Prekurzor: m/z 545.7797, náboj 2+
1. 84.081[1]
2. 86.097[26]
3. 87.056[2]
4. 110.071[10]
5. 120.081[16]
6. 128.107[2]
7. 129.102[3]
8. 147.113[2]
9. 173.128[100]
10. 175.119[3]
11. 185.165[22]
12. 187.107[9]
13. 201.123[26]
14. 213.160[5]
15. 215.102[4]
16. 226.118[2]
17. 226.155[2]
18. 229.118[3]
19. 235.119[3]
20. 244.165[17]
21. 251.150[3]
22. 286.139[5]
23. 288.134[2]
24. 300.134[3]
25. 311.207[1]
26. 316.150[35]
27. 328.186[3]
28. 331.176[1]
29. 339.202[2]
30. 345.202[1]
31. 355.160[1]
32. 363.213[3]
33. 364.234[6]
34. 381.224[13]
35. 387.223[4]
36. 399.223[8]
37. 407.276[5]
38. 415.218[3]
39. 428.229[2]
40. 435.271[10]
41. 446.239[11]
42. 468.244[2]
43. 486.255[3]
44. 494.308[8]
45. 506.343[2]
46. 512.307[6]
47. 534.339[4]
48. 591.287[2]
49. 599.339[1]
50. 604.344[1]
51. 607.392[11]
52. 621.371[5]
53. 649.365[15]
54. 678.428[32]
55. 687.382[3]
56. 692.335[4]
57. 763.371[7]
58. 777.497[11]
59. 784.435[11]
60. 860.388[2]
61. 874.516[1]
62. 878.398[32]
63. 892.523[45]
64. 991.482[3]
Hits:
1. VIDATTWER (confidence 0.90)
Modifications: none
Chemical formula: C48H75N13O16
Precursor mass error: -0.6 ppm
Intensity explained: 20%
Protein: YNCE-like beta-propeller domain-containing protein (NCAV_0415, A0A2K5APS5)
Position in protein: 343-351
Species: Candidatus Nitrosocaldus
Peptide ends: one end was not made by the enzyme
Ions assigned: {"y1": 175.119, "y4": 591.287, "y5": 692.335, "y6": 763.371, "y7": 878.398, "y8": 991.482, "b2": 213.160, "b3": 328.186, "b4": 399.223, "y7-H2O": 860.388, "a2": 185.165, "imm(L/I)": 86.097}

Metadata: The sample was obtained from Candidatus Nitrosocaldus cavascurensis. The study investigates the subunit composition of the archaeal ammonia monooxygenase (AMO) complex using blue-native PAGE complexome profiling of membrane protein complexes. This dataset covers the thermophilic ammonia-oxidizing archaeon Nitrosocaldus cavascurensis, grown as a bioreactor batch culture; selected gel bands from one membrane preparation were analysed by mass spectrometry. Recorded for this sample: material: cell membrane fraction; medium: freshwater medium with 1 mM ammonium chloride and 1 mM pyruvate; setting: bioreactor batch culture at 68 °C, pH 7.0; extract: n-dodecyl-beta-D-maltoside solubilized membrane proteins, blue-native PAGE gel bands. Digestion protease: trypsin. These spectra were measured on Q Exactive HF. Fragments with a clear isotope pattern were recalculated as singly charged ions.